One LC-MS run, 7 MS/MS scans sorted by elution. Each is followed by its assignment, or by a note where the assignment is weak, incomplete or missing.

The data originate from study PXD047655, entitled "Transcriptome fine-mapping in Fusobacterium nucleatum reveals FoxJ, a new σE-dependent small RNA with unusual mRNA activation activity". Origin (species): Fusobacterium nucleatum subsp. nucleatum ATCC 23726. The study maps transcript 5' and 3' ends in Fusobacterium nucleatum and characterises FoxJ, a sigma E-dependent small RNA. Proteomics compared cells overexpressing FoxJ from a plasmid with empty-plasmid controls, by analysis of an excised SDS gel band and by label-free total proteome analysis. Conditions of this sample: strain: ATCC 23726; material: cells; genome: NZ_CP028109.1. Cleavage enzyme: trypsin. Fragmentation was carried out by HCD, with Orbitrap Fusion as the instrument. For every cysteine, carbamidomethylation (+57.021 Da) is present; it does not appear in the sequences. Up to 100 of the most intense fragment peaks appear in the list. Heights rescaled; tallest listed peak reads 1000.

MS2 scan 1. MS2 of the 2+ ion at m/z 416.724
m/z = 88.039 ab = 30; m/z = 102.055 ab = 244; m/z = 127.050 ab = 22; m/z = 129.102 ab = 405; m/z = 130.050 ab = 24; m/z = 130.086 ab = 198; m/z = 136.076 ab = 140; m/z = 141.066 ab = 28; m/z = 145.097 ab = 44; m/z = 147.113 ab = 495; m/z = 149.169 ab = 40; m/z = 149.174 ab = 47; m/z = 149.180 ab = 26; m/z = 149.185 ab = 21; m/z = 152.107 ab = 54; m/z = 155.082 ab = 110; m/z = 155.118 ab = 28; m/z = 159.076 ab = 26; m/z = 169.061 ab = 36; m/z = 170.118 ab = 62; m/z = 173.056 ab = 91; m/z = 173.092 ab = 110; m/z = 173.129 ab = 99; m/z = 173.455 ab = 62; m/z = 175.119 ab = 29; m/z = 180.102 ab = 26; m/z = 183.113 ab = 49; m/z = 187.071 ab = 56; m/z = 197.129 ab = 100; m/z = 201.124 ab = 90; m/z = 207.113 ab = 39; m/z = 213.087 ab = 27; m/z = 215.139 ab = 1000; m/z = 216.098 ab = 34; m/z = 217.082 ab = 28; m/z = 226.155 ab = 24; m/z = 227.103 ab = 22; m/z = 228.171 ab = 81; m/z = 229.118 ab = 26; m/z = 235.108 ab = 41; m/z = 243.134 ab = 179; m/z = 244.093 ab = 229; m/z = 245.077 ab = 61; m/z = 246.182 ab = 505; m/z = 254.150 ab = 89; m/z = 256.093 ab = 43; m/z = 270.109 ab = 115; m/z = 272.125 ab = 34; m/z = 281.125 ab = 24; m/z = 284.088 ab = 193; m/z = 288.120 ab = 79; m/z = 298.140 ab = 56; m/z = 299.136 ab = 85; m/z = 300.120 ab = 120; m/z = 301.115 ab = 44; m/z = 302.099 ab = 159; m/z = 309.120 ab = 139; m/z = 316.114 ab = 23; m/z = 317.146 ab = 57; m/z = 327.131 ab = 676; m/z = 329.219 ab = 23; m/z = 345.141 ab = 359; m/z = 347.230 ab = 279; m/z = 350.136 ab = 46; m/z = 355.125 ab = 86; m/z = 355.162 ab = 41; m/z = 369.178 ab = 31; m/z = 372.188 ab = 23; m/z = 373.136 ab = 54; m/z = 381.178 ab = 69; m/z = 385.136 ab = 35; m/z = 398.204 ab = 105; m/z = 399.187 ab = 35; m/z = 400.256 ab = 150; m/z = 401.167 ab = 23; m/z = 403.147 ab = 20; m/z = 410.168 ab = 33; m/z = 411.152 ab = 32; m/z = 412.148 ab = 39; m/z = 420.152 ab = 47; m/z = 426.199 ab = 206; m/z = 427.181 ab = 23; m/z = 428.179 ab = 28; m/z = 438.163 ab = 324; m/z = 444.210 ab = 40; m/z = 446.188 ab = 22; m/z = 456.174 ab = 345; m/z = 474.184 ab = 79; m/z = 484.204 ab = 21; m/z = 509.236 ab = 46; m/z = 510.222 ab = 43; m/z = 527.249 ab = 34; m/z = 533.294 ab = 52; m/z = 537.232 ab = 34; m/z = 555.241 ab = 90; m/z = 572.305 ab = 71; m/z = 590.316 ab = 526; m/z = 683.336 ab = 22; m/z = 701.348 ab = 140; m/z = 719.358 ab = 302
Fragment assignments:
y1 +K 147.113
y2 +V 246.182
y3 +T 347.230
y5 +DA 533.294
y6 +G 590.316
y7 +E 719.358
b2 +LE 243.134
y1-H2O 129.102
y1-NH3 130.086
y2-H2O 228.171
y3-H2O 329.219
y4-H2O 400.256
y4-NH3²⁺ 201.124
y6-H2O 572.305
y7-H2O 701.348
a2 215.139
internal GDA 244.093
internal DAT-H2O 270.109
internal EGD-H2O 284.088
internal DAT 288.120
internal EGD 302.099
internal GDAT 345.141
internal EGDA 373.136
immonium D 88.039
immonium E 102.055
Best hit: LEGDATVK
Reliability: 0.90
Could also be: -
Formula: C35H61N9O14
Theoretical neutral mass: 831.4338 Da
Cleavages seen: 6 of 7
Species: Fusobacterium nucleatum

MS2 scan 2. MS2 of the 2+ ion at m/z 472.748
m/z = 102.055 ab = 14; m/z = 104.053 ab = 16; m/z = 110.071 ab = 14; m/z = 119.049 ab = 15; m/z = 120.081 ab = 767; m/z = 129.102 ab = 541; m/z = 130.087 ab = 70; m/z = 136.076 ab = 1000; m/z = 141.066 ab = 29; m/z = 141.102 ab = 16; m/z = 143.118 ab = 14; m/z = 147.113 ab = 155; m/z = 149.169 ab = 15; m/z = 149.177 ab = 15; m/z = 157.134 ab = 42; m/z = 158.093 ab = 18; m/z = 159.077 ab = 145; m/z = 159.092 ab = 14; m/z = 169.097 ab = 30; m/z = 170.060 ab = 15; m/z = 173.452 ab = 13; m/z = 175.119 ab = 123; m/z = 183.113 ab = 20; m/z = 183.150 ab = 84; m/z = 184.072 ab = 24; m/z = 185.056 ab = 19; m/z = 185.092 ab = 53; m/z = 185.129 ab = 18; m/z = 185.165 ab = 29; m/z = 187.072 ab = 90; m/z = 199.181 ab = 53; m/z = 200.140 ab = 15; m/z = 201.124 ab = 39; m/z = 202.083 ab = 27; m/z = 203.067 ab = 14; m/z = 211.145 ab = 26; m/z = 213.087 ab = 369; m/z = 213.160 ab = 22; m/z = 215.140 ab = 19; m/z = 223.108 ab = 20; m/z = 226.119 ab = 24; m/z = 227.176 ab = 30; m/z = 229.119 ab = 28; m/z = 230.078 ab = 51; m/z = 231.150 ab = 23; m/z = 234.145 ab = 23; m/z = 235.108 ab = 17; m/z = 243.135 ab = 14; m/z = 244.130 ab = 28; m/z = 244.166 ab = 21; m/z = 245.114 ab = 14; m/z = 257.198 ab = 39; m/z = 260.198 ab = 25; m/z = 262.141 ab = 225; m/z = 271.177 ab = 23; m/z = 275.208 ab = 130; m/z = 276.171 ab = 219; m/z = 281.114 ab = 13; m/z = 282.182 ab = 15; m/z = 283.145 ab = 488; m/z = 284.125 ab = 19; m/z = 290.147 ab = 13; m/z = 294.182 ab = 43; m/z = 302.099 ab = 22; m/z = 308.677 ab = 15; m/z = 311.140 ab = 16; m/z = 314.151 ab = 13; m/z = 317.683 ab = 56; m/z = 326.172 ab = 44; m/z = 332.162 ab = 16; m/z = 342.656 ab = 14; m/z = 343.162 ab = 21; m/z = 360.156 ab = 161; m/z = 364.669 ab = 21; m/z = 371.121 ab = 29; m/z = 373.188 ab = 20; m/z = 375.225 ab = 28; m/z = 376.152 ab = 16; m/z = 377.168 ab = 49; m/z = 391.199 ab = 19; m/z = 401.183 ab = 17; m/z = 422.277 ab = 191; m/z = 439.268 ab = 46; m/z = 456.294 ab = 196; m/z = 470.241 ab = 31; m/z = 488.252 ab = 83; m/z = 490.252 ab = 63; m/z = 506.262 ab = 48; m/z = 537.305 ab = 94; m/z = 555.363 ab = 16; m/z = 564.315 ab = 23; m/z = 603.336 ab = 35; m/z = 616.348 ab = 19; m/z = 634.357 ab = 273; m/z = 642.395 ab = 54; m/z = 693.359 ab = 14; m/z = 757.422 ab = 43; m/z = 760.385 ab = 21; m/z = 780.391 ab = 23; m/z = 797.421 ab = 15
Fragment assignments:
y1 +K 147.113
y2 +K 275.208
y3 +F 422.277
y4 +D 537.305
y5 +P 634.357
y5²⁺ 317.683
y6 +Y 797.421
b2 +FY 311.140
y1-H2O 129.102
y1-NH3 130.087
y2-H2O 257.198
y5-H2O 616.348
y5-H2O²⁺ 308.677
y6-NH3 780.391
a2 283.145
internal PD-CO 185.092
internal PD 213.087
internal FK 276.171
internal PDF 360.156
internal YPD 376.152
internal DFK 391.199
internal PDFK 488.252
immonium F 120.081
immonium Y 136.076
Best hit: FYPDFKK
Reliability: 0.95
Could also be: -
Formula: C48H65N9O11
Theoretical neutral mass: 943.4804 Da
Cleavages seen: 6 of 6
Species: Fusobacterium nucleatum
Likely co-fragmented peptide: DADSVPALR, charge 2, m/z 472.25; its peaks: y1 175.119, b2 187.072, b3 302.099, y4 456.294, y5 555.363, y6 642.395, y7 757.422

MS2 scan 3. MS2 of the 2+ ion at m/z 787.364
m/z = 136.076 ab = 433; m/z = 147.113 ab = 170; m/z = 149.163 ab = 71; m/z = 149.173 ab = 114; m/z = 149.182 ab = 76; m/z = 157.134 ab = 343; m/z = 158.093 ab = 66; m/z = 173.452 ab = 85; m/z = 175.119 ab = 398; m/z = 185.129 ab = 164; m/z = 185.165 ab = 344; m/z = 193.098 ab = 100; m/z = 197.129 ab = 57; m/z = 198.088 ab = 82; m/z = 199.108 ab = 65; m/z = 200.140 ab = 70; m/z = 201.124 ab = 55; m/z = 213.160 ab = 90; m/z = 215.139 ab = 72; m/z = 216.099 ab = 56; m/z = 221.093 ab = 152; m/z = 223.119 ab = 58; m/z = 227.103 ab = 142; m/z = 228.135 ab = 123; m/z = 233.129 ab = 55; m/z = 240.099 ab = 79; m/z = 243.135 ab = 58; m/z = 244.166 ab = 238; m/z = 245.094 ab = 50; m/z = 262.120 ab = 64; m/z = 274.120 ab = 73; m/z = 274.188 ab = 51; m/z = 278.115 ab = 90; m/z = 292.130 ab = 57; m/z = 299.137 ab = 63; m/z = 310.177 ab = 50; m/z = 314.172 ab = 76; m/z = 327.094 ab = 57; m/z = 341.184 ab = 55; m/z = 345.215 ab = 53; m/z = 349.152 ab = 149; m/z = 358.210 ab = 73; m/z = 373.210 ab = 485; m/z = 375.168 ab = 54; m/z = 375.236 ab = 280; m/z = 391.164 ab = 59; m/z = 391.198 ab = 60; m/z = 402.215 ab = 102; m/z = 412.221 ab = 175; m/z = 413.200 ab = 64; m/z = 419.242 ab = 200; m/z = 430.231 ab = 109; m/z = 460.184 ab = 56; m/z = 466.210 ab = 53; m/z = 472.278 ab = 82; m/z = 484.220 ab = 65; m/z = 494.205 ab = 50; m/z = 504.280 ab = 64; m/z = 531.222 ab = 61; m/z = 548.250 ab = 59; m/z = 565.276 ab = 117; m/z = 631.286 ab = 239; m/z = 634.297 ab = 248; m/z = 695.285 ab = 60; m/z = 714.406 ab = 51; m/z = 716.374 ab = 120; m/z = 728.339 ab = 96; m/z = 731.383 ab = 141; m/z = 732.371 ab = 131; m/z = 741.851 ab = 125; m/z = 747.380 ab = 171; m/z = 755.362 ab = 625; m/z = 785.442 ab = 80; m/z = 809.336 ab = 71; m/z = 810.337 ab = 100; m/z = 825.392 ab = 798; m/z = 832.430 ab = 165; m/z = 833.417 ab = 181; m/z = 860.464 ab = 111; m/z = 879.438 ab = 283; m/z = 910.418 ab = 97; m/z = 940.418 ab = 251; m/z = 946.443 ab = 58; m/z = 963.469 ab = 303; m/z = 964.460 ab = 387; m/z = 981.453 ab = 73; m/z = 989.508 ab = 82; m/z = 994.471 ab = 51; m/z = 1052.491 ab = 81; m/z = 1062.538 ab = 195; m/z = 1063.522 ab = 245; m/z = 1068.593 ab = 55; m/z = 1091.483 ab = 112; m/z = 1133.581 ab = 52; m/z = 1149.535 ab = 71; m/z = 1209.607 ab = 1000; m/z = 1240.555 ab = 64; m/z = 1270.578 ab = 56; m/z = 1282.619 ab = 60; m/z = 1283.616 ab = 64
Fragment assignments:
y1 +K 147.113
y2 +P 244.166
y3 +T 345.215
y8 910.418
y9 +A 981.453
y10 +A 1052.491
y12 +GM 1240.555
b2 +YG 221.093
b4 +IG 391.198
a2 193.098
immonium Y 136.076
Best hit: YGIGMAAGYSEETPK
Reliability: 0.90
Could also be: -
Formula: C69H104N16O24S
Theoretical neutral mass: 1572.7130 Da
Cleavages seen: 9 of 14
Species: Fusobacterium nucleatum
Likely co-fragmented peptide: GSFGYVMTGEGNTVR, charge 2, m/z 787.87; its peaks: y1 175.119, y2 274.188, b3 292.130, b4 349.152, y3 375.236, y7 732.371, y8 833.417, y9 964.460, y10 1063.522, y12 1283.616

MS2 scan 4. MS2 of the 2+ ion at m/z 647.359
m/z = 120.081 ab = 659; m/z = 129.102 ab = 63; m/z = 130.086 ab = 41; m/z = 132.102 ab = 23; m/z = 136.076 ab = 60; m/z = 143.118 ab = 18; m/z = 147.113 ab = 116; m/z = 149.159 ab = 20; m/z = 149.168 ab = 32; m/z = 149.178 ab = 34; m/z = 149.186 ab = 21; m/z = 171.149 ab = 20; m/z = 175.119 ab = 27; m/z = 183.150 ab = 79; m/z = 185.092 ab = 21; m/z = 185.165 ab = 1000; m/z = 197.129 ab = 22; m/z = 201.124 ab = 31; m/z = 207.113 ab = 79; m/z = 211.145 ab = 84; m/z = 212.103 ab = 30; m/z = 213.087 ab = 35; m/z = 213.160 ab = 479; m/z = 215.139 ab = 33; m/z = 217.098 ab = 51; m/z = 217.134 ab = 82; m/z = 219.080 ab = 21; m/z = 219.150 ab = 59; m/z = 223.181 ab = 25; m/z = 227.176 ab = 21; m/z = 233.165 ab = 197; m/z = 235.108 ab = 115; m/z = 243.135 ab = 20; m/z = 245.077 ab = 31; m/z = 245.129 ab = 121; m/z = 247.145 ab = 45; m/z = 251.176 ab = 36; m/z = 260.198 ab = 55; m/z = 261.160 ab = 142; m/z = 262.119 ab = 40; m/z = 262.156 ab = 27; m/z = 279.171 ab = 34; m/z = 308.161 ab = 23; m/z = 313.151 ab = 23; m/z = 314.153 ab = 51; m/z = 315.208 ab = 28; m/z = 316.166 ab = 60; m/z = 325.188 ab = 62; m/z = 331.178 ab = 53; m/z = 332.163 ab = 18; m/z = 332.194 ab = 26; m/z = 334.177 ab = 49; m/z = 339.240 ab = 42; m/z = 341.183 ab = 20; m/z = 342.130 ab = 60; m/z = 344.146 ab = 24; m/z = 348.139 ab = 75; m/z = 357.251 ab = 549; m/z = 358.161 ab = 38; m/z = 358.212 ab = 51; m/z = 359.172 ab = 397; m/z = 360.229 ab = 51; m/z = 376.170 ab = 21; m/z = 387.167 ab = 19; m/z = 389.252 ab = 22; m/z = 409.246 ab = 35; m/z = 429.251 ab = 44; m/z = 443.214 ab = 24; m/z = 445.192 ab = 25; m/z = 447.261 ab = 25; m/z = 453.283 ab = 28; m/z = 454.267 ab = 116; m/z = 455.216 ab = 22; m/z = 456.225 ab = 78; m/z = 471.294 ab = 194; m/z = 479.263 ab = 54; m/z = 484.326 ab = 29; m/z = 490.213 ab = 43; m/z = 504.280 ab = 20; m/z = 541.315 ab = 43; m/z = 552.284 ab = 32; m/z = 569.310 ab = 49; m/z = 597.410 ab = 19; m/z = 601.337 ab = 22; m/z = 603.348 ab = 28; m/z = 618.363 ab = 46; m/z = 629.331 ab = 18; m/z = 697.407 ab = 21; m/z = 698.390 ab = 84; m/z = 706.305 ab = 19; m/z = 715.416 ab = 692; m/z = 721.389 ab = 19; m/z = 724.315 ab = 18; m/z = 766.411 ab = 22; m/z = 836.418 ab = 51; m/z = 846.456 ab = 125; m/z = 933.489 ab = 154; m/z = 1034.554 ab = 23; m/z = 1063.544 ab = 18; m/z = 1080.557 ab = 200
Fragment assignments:
y1 +K 147.113
y2 +L 260.198
y3 +P 357.251
y4 +N 471.294
y5 +F 618.363
y6 +P 715.416
y6²⁺ 358.212
y7 +M 846.456
y8 +S 933.489
y9 +F 1080.557
b2 +IV 213.160
b3 +F 360.229
b4 +S 447.261
y1-H2O 129.102
y1-NH3 130.086
y3-H2O 339.240
y4-H2O 453.283
y4-NH3 454.267
y5-NH3 601.337
y6-NH3 698.390
b4-H2O 429.251
a2 185.165
internal PL-CO 183.150
internal FS-CO 207.113
internal PL 211.145
internal NP 212.103
internal FS-H2O 217.098
internal PF-CO 217.134
internal SM 219.080
internal VF-CO 219.150
internal FS 235.108
internal PF 245.129
internal VF 247.145
internal FN 262.119
internal VFS-H2O 316.166
internal NPL 325.188
internal VFS 334.177
internal PFN 359.172
internal MPF 376.170
internal PFNP 456.225
internal MPFN 490.213
internal PFNPL 569.310
immonium F 120.081
Best hit: IVFSMPFNPLK picked at isotope +1
Reliability: 0.90
Could also be: -
Formula: C63H97N13O14S
Theoretical neutral mass: 1291.6999 Da
Cleavages seen: 9 of 10
Likely co-fragmented peptide: FLVVDEIFNAK, charge 2, m/z 647.86; its peaks: b2 261.160, y3 332.194, y4 479.263, y6 721.389, y7 836.418, y9 1034.554

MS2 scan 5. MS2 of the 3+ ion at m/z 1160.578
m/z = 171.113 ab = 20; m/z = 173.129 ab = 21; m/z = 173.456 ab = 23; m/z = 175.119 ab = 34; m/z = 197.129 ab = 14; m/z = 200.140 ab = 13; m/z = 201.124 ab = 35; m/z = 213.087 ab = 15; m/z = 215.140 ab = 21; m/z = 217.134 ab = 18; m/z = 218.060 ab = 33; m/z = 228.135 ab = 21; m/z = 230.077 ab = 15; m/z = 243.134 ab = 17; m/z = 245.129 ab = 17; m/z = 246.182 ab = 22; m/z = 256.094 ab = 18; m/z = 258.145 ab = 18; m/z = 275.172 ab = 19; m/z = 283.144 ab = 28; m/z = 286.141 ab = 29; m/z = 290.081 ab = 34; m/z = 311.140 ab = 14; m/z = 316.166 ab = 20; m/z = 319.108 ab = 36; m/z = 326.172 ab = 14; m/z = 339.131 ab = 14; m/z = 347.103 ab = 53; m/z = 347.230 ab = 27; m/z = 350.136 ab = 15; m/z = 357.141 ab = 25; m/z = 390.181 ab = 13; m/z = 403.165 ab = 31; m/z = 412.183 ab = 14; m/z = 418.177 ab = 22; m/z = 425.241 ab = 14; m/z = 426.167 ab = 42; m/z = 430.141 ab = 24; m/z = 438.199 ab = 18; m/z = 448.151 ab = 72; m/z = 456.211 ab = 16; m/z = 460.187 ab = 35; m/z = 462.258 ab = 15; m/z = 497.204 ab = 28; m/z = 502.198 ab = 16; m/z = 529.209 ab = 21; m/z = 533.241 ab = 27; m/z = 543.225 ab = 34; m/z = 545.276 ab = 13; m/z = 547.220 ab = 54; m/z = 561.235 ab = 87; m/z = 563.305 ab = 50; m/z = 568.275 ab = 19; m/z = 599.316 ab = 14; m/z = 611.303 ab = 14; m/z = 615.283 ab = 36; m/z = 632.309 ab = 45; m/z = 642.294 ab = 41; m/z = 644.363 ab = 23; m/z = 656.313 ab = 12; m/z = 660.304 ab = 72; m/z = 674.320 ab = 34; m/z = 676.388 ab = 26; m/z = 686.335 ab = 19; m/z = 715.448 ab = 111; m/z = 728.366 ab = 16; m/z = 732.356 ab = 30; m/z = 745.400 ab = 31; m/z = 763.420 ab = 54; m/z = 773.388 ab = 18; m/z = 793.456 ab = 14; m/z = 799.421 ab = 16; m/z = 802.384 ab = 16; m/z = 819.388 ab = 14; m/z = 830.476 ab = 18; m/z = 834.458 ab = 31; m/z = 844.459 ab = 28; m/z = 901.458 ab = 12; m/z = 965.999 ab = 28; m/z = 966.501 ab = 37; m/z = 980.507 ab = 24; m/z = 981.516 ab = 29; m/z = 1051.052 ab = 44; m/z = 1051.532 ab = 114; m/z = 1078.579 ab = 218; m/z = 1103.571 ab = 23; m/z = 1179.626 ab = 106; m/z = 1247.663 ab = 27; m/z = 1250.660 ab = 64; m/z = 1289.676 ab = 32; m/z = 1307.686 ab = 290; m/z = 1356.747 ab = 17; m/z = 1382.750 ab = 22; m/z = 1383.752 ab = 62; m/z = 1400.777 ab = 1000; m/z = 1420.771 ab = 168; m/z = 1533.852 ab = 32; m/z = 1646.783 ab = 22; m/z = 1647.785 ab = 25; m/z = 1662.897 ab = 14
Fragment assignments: nothing assigned
Best hit: no peptide assigned

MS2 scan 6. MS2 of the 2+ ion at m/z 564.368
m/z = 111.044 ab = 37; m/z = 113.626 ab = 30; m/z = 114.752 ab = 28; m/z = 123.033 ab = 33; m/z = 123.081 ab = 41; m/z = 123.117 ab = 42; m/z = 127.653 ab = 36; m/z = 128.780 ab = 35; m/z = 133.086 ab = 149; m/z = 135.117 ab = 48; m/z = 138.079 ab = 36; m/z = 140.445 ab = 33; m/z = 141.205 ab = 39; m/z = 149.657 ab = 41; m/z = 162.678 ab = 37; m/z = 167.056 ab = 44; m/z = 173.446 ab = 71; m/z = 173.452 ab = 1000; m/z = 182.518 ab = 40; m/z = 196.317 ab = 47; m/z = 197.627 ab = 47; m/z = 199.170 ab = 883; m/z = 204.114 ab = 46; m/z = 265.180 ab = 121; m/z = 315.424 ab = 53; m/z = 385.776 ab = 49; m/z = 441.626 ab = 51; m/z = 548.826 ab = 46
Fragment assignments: nothing assigned
Best hit: unidentified

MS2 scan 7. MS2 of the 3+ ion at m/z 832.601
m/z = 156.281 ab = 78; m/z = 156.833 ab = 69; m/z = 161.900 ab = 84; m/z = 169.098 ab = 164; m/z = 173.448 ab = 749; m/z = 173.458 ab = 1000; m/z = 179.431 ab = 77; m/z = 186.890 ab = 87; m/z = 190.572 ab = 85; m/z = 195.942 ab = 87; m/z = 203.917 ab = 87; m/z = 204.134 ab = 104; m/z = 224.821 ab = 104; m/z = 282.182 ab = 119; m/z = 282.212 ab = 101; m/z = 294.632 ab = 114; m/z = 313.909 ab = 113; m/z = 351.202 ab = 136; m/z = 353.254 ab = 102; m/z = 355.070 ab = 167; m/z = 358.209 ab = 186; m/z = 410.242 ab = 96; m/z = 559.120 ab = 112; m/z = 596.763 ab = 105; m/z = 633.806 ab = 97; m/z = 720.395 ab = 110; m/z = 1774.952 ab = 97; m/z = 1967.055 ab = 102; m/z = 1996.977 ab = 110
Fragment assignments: nothing assigned
Best hit: no peptide assigned